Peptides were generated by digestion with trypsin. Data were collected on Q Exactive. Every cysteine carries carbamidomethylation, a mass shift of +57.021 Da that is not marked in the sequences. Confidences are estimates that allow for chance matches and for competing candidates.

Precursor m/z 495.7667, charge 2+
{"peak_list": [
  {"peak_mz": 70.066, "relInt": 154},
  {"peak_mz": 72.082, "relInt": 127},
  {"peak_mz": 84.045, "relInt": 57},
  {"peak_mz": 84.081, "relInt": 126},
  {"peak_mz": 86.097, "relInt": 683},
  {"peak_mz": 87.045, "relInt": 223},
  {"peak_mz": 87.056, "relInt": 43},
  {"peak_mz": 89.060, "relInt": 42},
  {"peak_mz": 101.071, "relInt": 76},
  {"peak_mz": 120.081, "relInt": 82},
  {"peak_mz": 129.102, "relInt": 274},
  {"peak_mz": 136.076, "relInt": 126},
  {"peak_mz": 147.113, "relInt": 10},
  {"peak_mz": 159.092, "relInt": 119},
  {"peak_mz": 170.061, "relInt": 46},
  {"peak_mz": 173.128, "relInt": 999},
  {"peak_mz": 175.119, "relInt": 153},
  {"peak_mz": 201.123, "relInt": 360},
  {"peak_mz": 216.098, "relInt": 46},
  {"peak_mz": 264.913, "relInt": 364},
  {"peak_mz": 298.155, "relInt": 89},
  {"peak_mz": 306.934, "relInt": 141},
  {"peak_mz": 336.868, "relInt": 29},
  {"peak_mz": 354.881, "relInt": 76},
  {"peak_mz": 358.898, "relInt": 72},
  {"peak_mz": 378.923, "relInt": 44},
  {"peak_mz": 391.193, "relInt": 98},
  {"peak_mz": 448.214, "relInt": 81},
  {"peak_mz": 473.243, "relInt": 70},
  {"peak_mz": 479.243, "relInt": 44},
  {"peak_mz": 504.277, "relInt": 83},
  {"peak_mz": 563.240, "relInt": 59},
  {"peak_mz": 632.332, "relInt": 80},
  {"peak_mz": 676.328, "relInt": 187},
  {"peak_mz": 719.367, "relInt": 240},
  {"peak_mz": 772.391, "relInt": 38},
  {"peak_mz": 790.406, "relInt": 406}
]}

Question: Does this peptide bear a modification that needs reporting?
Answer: No.

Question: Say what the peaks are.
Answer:
175.119,y_1 +R
391.193,y_3 +SE
504.277,y_4 +I
632.332,y_5 +Q
719.367,y_6 +S
790.406,y_7 +A
201.123,b_2 +SL
772.391,y_7-H2O
173.128,a_2
216.098,internal SQ
84.045,imm. E-H2O
86.097,imm. L/I
101.071,imm. Q

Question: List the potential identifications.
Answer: SLASQISER (99%)

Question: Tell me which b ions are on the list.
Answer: b2.

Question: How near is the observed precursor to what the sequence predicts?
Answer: m/z (calc) = 495.7644; error = +4.7 ppm.

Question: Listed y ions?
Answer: y1, y3, y4, y5, y6 and y7.

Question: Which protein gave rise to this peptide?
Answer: GDT1-like protein 4 (At1g25520, Q9C6M1), residues 198 to 206 (not unique: other genes encoding it, 3).